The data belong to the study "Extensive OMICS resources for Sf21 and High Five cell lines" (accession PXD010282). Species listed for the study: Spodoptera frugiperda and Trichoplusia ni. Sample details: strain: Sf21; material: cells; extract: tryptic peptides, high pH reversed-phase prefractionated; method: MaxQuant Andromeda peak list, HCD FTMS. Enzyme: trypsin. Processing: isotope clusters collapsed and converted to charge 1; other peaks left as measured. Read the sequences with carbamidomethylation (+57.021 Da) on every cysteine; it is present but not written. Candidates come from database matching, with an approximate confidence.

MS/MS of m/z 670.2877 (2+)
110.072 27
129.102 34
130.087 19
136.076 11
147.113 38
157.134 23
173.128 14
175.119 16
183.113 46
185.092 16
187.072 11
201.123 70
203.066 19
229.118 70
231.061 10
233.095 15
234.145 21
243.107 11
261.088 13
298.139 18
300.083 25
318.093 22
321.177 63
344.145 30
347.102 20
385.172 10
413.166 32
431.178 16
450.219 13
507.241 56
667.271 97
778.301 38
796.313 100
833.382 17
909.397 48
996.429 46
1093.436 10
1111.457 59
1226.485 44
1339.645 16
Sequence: LDDSLECGESSK
Estimated confidence: 0.99
Modified residues: only the fixed ones
Chemical formula: C52H86N14O25S
Precursor mass error: -0.1 ppm
Intensity explained: 80%
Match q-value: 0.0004
Measured neutral mass: 1338.561 Da
Order taken from the database: none
Peaks accounted for: {"796.313": "y7", "667.271": "y6", "201.123": "a2", "229.118": "b2", "321.177": "y3", "1111.457": "y10", "507.241": "y5", "909.397": "y8", "996.429": "y9", "1226.485": "y11", "147.113": "y1", "778.301": "y7-H2O", "129.102": "y1-H2O", "413.166": "b4-H2O", "344.145": "b3", "300.083": "int(DDS-H2O)", "318.093": "int(DDS)", "234.145": "y2", "347.102": "int(ECG)", "203.066": "int(DS)", "130.087": "y1-NH3", "431.178": "b4", "450.219": "y4", "187.072": "int(GE)", "231.061": "int(DD)", "1093.436": "y10-H2O"}